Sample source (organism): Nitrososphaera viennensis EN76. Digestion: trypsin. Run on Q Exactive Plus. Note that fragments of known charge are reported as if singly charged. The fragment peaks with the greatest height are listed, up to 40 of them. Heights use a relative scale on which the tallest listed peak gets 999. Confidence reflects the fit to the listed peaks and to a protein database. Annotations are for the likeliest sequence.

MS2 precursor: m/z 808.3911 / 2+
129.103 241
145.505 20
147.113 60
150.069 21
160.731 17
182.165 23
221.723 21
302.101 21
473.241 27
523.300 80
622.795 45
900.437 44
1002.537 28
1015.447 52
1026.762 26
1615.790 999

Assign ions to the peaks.
147.113: y1 +K
523.300: y4 +GYR
1015.447: y8
622.795: y10++ +TK
473.241: b4
129.103: y1-H2O

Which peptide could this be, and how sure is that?
1) [-17.0265]-QFLTKDDFDGYRK | firm

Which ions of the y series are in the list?
y1, y4, y8 and y10.

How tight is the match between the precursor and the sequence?
The calculated m/z comes out at 808.3912, for an error of -0.1 ppm.

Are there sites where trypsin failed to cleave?
Yes: after K5 and R12 (2 in all).